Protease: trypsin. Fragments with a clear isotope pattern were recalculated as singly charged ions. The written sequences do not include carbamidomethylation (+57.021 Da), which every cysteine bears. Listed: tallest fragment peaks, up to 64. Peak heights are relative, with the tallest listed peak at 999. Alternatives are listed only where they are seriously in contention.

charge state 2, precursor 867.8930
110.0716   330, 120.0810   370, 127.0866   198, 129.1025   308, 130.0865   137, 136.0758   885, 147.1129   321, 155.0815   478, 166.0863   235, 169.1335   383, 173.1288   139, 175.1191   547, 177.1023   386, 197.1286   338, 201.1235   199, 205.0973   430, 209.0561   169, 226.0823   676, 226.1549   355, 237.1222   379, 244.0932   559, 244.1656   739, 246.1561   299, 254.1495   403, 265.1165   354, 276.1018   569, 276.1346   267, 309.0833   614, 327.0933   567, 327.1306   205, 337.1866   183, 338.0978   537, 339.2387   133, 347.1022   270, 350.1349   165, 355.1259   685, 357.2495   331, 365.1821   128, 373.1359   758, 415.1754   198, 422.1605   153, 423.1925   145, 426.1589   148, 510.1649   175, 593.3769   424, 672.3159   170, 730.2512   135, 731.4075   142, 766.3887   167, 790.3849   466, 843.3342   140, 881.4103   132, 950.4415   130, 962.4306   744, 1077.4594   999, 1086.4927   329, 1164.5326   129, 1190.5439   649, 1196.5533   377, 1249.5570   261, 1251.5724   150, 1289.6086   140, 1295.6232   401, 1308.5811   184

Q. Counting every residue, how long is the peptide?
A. Its length is 14 residues.

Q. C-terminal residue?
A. Residue: lysine (K).

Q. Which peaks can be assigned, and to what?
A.
| m/z | ion |
|---|---|
| 147.1129 | y1 +K |
| 244.1656 | y2 +P |
| 357.2495 | y3 +L |
| 1086.4927 | y9 |
| 1249.5570 | y10 +Y |
| 244.0932 | b2 +EN |
| 373.1359 | b3 +E |
| 129.1025 | y1-H2O |
| 130.0865 | y1-NH3 |
| 226.1549 | y2-H2O |
| 339.2387 | y3-H2O |
| 226.0823 | b2-H2O |
| 355.1259 | b3-H2O |
| 347.1022 | internal CGE |
| 350.1349 | internal GEY |
| 510.1649 | internal YCGE |
| 136.0758 | immonium Y |

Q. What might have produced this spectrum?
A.
#1 ENEIYGYCGEYLPK: highly likely, 90%